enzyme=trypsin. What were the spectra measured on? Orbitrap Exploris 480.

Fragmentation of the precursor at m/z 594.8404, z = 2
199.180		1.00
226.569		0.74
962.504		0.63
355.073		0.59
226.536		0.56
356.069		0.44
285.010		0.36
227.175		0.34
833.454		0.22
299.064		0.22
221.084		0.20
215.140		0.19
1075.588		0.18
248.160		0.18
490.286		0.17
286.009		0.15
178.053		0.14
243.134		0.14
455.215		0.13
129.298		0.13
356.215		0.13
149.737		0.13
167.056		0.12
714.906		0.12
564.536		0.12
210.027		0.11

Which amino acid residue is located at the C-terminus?
Lysine, K.

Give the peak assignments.
248.160 y(2) +TK, 490.286 y(4) +EL, 833.454 y(7) +ETL, 962.504 y(8) +E, 1075.588 y(9) +L, 227.175 b(2) +IL, 356.215 b(3) +E, 199.180 a(2)

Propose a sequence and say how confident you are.
ILEETLELTK (confidence 99%)

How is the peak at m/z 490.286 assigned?
The signal at m/z 490.286 is annotated y(4): the last 4 residues (ELTK), charge 1+.

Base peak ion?
Peak at m/z 199.180, assigned a(2): the first 2 residues (IL), charge 1+, minus CO.

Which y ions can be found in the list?
y2, y4, y7, y8 and y9.